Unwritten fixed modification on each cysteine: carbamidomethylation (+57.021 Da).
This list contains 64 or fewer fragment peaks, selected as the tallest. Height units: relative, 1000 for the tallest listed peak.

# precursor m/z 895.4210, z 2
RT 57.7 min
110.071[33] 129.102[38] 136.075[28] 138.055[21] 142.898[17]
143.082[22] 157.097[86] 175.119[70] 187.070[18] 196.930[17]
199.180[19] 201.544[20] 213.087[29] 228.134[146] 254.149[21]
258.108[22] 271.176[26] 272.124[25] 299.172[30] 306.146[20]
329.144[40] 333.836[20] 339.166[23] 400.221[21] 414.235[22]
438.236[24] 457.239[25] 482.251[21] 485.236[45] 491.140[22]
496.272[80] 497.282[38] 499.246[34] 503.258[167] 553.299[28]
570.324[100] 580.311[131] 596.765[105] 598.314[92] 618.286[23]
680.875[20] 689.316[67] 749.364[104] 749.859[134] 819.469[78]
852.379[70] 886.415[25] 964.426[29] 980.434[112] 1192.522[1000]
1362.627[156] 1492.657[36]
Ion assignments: 175.119 [y1 +R] | 503.258 [y5] | 618.286 [y6 +D] | 689.316 [y7 +A] | 852.379 [y8 +Y] | 980.434 [y9 +Q] | 1192.522 [y11 +PD] | 596.765 [y11 2+] | 1362.627 [y13 +GL] | 157.097 [b2 +GV] | 228.134 [b3 +A] | 299.172 [b4 +A] | 485.236 [b6 +EG] | 598.314 [b7 +L] | 580.311 [b7-H2O] | 129.102 [a2] | 271.176 [a4] | 457.239 [a6] | 570.324 [a7] | 886.415 [precursor-H2O 2+] | 143.082 [internal AA] | 187.070 [internal EG] | 213.087 [internal PD] | 258.108 [internal AEG] | 272.124 [internal AAE] | 329.144 [internal AAEG] | 136.075 [immonium Y]
Assignment: GVAAEGLPDQYADGEAAR
Reliability: 0.99
Mass error: -0.2 ppm; Cleavages seen: 12 of 17; Source protein: Glycine N-methyltransferase (GNMT, Q14749); Location: 12-29; Order taken from the database: G1-V2, P8-D9, G14-A17

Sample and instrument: Sample organism: Homo sapiens. Sample details: method: Q Exactive, LC-MS/MS. Dissociation method: HCD.